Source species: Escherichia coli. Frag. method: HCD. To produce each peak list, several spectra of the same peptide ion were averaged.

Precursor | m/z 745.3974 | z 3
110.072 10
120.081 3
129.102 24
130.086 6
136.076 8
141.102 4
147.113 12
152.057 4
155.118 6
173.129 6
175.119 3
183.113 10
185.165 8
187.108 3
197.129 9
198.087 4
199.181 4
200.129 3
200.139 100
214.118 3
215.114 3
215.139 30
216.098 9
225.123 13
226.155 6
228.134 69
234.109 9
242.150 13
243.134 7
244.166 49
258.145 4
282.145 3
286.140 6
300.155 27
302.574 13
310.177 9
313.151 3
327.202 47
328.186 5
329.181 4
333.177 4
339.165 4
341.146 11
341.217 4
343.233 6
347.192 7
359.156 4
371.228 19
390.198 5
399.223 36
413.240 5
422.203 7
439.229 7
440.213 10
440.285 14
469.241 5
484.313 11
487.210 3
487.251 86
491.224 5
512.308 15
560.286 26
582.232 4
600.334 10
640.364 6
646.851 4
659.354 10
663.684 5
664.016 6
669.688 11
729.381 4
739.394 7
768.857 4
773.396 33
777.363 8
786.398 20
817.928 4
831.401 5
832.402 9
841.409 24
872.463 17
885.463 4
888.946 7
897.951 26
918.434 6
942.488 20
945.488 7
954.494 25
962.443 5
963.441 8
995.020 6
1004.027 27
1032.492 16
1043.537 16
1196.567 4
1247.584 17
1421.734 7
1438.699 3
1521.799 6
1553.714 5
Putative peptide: NIVIIKDNSGHTGVGEIPGGEK
Confidence: 0.99
Modifications: none; Protein match: Glucarate dehydratase (gudD, P0AES2); Position in protein: 39-60; Species: Escherichia coli
Assigned peaks: y1 (147.113) | y3 (333.177) | y4 (390.198) | y5 (487.251) | y6 (600.334) | y7 (729.381) | y8 (786.398) | y9 (885.463) | y10 (942.488) | y11 (1043.537) | y15 (1438.699) | y16 (1553.714) | y16++ (777.363) | y17++ (841.409) | y18++ (897.951) | y19++ (954.494) | y20++ (1004.027) | y20+++ (669.688) | b2 (228.134) | b3 (327.202) | b4 (440.285) | b12++ (646.851) | b16++ (817.928) | y1-H2O (129.102) | y1-NH3 (130.086) | y2-H2O (258.145) | y5-H2O (469.241) | y16-NH3++ (768.857) | y17-H2O++ (832.402) | y18-H2O++ (888.946) | y19-H2O++ (945.488) | y20-H2O++ (995.020) | b3-NH3 (310.177) | a2 (200.139) | p-H2O+++ (739.394) | int GVG (214.118) | int EI-CO (215.139) | int EI-H2O (225.123) | int EI (243.134) | int GEI-H2O (282.145) | int VGE (286.140) | int GEI (300.155) | int PGGE (341.146) | int VGEI (399.223) | H immonium (110.072)